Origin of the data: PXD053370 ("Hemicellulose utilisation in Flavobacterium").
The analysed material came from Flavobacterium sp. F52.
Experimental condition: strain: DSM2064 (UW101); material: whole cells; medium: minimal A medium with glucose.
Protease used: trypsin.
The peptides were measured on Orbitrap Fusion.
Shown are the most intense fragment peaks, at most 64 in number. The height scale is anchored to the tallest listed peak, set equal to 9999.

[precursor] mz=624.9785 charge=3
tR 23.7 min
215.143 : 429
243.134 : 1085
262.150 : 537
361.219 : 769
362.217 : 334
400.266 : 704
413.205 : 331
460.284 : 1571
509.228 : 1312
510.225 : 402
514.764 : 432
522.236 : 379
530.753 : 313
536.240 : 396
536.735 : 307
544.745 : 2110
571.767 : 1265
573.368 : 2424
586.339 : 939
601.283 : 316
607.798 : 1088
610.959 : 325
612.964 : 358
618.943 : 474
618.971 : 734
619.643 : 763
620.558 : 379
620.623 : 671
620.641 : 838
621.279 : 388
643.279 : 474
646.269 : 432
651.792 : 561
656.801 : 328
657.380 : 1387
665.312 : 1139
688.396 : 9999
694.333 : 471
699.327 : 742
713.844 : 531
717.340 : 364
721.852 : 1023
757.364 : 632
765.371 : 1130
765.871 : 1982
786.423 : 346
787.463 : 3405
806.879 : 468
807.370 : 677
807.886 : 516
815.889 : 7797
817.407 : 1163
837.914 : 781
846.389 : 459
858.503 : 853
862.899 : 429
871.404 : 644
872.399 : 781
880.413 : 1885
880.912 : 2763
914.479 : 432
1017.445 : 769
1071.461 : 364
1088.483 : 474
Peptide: IETSIDGENQEAWRPK (confidence 0.90)
Modified residues: none; Elemental formula: C80H125N23O29; Calculated monoisotopic mass: 1871.9014 Da; Share of listed intensity explained: 39%; Backbone bonds with an ion: 12 of 15; Stretches of unproven order: G7-E8, R14-K16
Fragment matches: 400.266 -> y(3) | 586.339 -> y(4) | 657.380 -> y(5) | 786.423 -> y(6) | 914.479 -> y(7) | 514.764 -> y(8)++ | 607.798 -> y(10)++ | 665.312 -> y(11)++ | 721.852 -> y(12)++ | 765.371 -> y(13)++ | 815.889 -> y(14)++ | 880.413 -> y(15)++ | 243.134 -> b(2) | 656.801 -> y(11)-NH3++ | 807.370 -> y(14)-NH3++ | 871.404 -> y(15)-H2O++ | 413.205 -> b(4)-H2O | 618.971 -> p-H2O+++ | 765.871 -> y(13)++ iso1 | 880.912 -> y(15)++ iso1
Probably mixed in: TVKGEDSEGNAVDIVVSR (3+, m/z 625.65): 262.150 -> y(2) | 361.219 -> y(3) | 460.284 -> y(4) | 573.368 -> y(5) | 688.396 -> y(6) | 717.340 -> b(7) | 787.463 -> y(7) | 858.503 -> y(8) | 1017.445 -> b(10) | 1088.483 -> b(11)